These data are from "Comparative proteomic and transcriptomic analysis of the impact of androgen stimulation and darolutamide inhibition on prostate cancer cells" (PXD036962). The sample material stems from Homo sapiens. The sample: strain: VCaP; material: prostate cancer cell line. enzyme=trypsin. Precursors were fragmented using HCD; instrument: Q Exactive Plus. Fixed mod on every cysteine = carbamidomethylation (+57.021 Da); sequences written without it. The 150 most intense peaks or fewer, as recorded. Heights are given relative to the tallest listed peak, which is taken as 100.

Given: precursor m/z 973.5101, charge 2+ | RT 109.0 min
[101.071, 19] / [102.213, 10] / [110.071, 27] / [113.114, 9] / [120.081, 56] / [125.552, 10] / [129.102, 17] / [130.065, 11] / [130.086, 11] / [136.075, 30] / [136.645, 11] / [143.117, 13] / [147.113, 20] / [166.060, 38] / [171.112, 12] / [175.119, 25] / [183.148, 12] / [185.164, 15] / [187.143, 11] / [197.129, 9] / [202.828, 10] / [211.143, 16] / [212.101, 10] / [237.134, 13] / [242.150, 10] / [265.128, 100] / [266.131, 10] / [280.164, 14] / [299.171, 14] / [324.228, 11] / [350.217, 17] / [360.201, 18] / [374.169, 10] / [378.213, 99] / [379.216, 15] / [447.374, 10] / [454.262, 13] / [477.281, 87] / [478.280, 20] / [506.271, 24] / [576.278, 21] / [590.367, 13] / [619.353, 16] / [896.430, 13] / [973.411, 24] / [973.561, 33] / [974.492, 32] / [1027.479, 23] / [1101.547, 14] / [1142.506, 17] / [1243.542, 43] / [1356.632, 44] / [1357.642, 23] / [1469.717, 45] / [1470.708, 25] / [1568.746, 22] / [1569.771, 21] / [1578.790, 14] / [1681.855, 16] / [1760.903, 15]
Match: (fo)-HVLVILTDMSSYAEALR
Assignment confidence: high
Calculated monoisotopic mass: 1944.9979 Da; Neutral mass: 1945.006 Da
Annotated peaks:
265.13  b2
378.21  b3
477.28  b4
1469.72  y13
1356.63  y12
1243.54  y11
166.06  b1
136.08  imm. Y
110.07  imm. H
175.12  y1
1357.64  y12 13C
1027.48  y9
1569.77  b14-H2O
478.28  b4 13C
360.20  b3-H2O
1142.51  y10
350.22  a3
1681.86  y15
379.22  b3 13C
237.13  a2
590.37  b5
896.43  y8
266.13  b2 13C